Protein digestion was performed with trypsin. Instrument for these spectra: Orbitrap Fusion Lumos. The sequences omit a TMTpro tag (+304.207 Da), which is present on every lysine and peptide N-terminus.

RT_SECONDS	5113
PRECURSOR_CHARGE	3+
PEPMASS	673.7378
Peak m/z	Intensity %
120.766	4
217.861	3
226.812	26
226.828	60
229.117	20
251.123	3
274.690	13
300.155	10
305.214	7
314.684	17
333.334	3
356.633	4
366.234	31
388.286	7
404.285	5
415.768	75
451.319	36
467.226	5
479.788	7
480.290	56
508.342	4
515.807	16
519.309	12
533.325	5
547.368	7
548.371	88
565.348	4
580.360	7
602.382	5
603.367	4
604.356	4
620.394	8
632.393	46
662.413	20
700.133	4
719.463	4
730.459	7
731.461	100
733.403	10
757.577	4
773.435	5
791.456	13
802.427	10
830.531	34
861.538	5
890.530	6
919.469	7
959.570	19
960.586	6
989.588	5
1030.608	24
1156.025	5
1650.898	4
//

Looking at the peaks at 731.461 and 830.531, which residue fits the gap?
The distance between the peaks is 99.070, which fits the residue mass of valine (V), 99.068.

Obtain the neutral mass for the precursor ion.
The neutral mass is 2018.192 Da, from (m/z − 1.00728) × 3.

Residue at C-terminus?
It is lysine (K).

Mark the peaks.
451.319: y1+; 548.371: y2+; 274.690: y2++; 662.413: y3+; 791.456: y4+; 890.530: y5+; 989.588: y6+; 404.285: b1+; 519.309: b2+; 632.393: b3+; 731.461: b4+; 830.531: b5+; 959.570: b6+; 1030.608: b7+; 229.117: internal-DI; 300.155: internal-VEA; 305.214: tag ion

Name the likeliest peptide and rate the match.
* VDIVVEAVVENPK (prob. 0.99)

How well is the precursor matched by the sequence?
Computed m/z 673.7376, giving +0.3 ppm error.

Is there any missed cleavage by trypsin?
Zero.